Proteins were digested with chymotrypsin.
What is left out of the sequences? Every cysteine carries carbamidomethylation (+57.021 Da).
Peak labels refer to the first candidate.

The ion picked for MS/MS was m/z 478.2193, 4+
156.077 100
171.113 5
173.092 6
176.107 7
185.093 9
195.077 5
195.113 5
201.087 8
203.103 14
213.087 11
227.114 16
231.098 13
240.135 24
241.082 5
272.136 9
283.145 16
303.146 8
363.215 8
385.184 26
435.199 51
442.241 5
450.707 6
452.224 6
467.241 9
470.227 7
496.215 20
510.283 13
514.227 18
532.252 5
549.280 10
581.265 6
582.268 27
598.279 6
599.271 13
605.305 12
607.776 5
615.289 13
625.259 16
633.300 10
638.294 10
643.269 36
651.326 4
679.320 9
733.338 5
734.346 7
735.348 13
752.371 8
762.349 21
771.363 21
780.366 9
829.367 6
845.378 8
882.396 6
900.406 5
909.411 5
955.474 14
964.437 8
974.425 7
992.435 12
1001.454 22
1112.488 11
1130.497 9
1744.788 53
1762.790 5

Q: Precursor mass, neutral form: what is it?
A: (m/z − 1.00728) × 4 = 1908.848 Da.

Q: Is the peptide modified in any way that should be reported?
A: Nope.

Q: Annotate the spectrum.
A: {"y1": 156.077, "y2": 227.114, "y4": 385.184, "y5": 514.227, "y6": 643.269, "y7": 771.363, "y8": 900.406, "y8²⁺": 450.707, "y9": 1001.454, "y10": 1130.497, "y15": 1762.790, "b3": 467.241, "b4": 582.268, "b5": 679.320, "b6": 780.366, "b7": 909.411, "y5-H2O": 496.215, "y6-H2O": 625.259, "y8-H2O": 882.396, "y10-H2O": 1112.488, "y15-H2O": 1744.788, "a2": 283.145, "a5": 651.326, "a6": 752.371, "int DP-CO": 185.093, "int TE-CO": 203.103, "int DP": 213.087, "int TE": 231.098, "int RD": 272.136, "int YRD": 435.199, "int YRDP": 532.252}

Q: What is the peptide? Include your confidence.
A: FYRDPTETEKEETGAH, probability 0.99

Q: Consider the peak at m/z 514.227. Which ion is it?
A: Ion: y5. m/z: 514.227. Corresponds to the last 5 residues (ETGAH), charge 1+.

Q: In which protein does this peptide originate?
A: Small ribosomal subunit protein uS2 (rps-0, P46769), residues 208 to 223.

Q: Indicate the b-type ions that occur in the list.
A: b3, b4, b5, b6 and b7.

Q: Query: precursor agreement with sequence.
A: Using the theoretical m/z of 478.2195, one obtains an error of -0.5 ppm.